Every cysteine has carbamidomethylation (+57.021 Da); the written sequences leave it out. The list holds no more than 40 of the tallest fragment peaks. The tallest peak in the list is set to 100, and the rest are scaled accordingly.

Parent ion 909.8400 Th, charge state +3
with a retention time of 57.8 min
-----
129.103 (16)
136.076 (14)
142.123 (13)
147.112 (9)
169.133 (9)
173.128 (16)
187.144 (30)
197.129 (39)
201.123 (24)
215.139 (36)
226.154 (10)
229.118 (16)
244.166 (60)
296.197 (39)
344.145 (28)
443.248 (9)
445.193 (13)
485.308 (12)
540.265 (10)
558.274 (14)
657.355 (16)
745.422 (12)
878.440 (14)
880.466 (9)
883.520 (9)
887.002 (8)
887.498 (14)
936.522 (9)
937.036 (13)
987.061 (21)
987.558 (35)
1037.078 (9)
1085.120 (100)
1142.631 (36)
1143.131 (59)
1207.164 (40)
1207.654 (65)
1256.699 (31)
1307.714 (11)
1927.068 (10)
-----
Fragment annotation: 887.50 -> y14^2 | 937.04 -> y15^2 +V | 987.56 -> y16^2 +T | 1037.08 -> y17^2 +V | 1143.13 -> y19^2 +DP | 1207.65 -> y20^2 +E | 1307.71 -> y22^2 +TV | 215.14 -> b2 +LT | 443.25 -> b4 +VE | 558.27 -> b5 +D | 197.13 -> b2-H2O | 296.20 -> b3-H2O | 540.27 -> b5-H2O | 187.14 -> a2 | 173.13 -> internal-TV-CO | 201.12 -> internal-TV | 229.12 -> internal-VE | 344.15 -> internal-VED | 445.19 -> internal-TVED | 136.08 -> Y immonium
Sequences that fit:
1. LTVEDPVTVEYITRFIATLKQKY | fairly confident, 90%
Molecular formula: C127H203N29O37 | Monoisotopic mass: 2726.4895 Da | Mass error: +3.2 ppm | Matched intensity: 53% | Source protein: Proteasome subunit alpha-type 8 (PSMA8, Q8TAA3) | Protein positions: 104-126 | Organism: Homo sapiens | Observed mass: 2726.498 Da | Residues whose order the peaks leave open: E10-Y23

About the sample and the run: This one is from Homo sapiens. Acquired with HCD fragmentation.